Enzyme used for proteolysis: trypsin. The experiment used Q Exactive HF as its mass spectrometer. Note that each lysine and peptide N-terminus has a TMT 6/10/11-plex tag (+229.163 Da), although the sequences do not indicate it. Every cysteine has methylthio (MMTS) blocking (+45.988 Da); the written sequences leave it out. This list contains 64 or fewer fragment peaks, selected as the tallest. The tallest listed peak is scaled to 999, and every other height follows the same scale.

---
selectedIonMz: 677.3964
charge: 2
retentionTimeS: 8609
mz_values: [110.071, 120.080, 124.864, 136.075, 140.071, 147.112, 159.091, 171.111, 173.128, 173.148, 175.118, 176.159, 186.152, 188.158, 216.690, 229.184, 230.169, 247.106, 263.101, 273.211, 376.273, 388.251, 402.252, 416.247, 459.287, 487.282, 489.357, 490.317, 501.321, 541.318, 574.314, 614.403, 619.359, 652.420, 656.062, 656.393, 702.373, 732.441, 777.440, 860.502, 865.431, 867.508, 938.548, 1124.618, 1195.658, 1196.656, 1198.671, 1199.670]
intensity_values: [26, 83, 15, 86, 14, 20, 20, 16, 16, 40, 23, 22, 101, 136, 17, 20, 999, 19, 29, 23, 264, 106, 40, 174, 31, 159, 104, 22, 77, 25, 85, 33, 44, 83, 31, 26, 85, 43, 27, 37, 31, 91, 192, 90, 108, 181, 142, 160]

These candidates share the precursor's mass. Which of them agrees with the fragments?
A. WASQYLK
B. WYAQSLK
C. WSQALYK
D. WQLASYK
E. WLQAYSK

WASQYLK, option A. Compare the matched b and y ions: 10 for A, 6 for B, 5 for C, 3 for D and 3 for E.

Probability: 0.99
Identified fragments: 136.075 -> imm Y, 159.091 -> imm W, 230.169 -> intact tag, 376.273 -> y1, 388.251 -> a1, 416.247 -> b1, 459.287 -> a2, 487.282 -> b2, 489.357 -> y2, 574.314 -> b3, 652.420 -> y3, 702.373 -> b4, 865.431 -> b5, 867.508 -> y5, 938.548 -> y6
Likely interfering peptide: TAVLGEGDTVQLENK, 3+, precursor 678.05. Ions: 402.252 -> b2, 490.317 -> y2, 501.321 -> b3, 614.403 -> b4, 619.359 -> y3, 732.441 -> y4, 860.502 -> y5